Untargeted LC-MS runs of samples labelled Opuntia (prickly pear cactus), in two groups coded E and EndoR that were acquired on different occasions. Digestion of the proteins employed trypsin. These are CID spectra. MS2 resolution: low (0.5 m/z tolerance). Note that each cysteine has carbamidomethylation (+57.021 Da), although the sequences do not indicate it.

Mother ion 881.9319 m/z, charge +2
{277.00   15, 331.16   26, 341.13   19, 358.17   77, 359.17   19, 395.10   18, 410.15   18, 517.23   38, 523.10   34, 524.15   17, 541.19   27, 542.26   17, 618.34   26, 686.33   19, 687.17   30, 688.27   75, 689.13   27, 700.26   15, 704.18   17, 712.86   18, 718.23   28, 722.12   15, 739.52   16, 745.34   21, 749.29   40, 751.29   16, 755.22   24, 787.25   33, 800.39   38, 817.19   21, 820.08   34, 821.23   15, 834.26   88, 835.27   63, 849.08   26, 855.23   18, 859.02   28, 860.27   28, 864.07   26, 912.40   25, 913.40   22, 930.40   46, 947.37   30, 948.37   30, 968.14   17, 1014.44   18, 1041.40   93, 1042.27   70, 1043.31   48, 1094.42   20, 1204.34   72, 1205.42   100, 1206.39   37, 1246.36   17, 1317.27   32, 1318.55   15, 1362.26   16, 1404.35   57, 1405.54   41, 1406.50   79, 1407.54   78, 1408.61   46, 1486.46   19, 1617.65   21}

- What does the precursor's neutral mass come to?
  (m/z − 1.00728) × 2 = 1761.849 Da.

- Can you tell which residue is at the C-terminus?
  The residue is lysine (K).

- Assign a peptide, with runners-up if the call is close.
    STGISLYYEMTDAALK | 0.99

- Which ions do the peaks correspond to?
  331.16 -> y(3)+ | 517.23 -> y(5)+ | 618.34 -> y(6)+ | 749.29 -> y(7)+ | 1041.40 -> y(9)+ | 1204.34 -> y(10)+ | 1317.27 -> y(11)+ | 1404.35 -> y(12)+ | 722.12 -> b(7)+ | 1014.44 -> b(9)+ | 1246.36 -> b(11)+ | 860.27 -> y(8)-H2O+ | 341.13 -> b(4)-H2O+ | 541.19 -> b(6)-H2O+ | 704.18 -> b(7)-H2O+ | 1042.27 -> y(9)+ isotope | 1405.54 -> y(12)+ isotope

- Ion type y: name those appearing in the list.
  y3, y5, y6, y7, y9, y10, y11 and y12.

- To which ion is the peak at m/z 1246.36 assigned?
  The ion b(11)+ accounts for m/z 1246.36: the first 11 residues (STGISLYYEMT), charge 1+.

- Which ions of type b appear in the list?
  b7, b9 and b11.

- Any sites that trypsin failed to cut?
  None present.